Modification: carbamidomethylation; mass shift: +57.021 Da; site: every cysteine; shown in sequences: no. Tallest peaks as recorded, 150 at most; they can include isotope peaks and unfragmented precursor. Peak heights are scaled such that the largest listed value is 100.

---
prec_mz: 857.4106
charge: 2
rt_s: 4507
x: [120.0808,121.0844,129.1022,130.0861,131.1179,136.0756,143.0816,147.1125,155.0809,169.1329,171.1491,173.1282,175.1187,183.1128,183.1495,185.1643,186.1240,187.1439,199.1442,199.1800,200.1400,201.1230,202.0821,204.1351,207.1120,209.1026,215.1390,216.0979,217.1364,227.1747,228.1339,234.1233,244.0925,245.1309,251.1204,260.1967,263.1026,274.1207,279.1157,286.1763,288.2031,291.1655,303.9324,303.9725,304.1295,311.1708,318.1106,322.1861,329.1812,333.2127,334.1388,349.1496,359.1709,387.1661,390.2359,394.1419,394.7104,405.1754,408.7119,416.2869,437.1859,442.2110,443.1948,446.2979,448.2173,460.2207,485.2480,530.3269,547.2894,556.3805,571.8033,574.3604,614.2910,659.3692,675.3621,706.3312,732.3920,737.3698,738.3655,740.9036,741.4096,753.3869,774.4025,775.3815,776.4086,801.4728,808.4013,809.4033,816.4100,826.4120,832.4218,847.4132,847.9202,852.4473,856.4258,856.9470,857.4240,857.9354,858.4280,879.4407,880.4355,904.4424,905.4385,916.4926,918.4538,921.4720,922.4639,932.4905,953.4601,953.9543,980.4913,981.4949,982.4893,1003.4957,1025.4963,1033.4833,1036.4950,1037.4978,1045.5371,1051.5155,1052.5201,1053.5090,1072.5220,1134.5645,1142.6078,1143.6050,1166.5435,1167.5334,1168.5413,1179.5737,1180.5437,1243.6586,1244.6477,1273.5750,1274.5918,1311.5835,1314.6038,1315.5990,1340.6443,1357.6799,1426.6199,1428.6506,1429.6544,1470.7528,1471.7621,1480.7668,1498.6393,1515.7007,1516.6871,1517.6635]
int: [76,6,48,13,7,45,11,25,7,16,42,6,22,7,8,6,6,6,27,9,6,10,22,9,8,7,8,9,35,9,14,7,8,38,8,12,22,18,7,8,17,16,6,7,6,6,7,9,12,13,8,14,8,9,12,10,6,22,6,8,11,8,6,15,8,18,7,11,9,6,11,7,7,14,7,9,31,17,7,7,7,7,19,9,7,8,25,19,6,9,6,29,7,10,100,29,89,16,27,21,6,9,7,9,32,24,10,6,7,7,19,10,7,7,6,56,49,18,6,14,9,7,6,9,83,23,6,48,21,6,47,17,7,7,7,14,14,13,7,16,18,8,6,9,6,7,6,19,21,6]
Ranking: {"VVSNFMDFDENGVLK": "99%"}
Modifications: none
Elemental formula: C76H116N18O25S
Calculated mass: 1712.8080 Da
Precursor error: -0.8 ppm
Matched intensity: 26%
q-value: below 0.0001
Protein: Cytosolic 5'-nucleotidase 3A (Nt5c3a, Q9D020)
Protein's organism: Mus musculus
Precursor neutral mass: 1712.807 Da
Fragment matches: 147.11 y1 | 260.20 y2 | 416.29 y4 | 530.33 y5 | 659.37 y6 | 774.40 y7 | 921.47 y8 | 1036.50 y9 | 1167.53 y10 | 1314.60 y11 | 1428.65 y12 | 1515.70 y13 | 199.14 b2 | 286.18 b3 | 547.29 b5 | 129.10 y1-H2O | 130.09 y1-NH3 | 904.44 y8-NH3 | 1498.64 y13-NH3 | 171.15 a2 | 349.15 int. SNF | 394.14 int. FMD | 448.22 int. VSNF | 120.08 Imm-F | 121.08 Imm-F M+1 | 905.44 y8-NH3 M+1 | 1037.50 y9 M+1 | 1168.54 y10 M+1 | 1315.60 y11 M+1 | 1429.65 y12 M+1
Looks chimeric with: AAFDMFDADGGGDISVK/2 at m/z 858.38, with 143.08 b2 | 333.21 y3 | 405.18 b4 | 446.30 y4 | 732.39 y8 | 847.41 y9 | 918.45 y10 | 1033.48 y11 | 1180.54 y12 | 1311.58 y13 | 1426.62 y14

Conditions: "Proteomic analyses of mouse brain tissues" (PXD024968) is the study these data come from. The analysed material came from Mus musculus. The sample was digested using trypsin. Spectra from Q Exactive HF, fragmentation method HCD.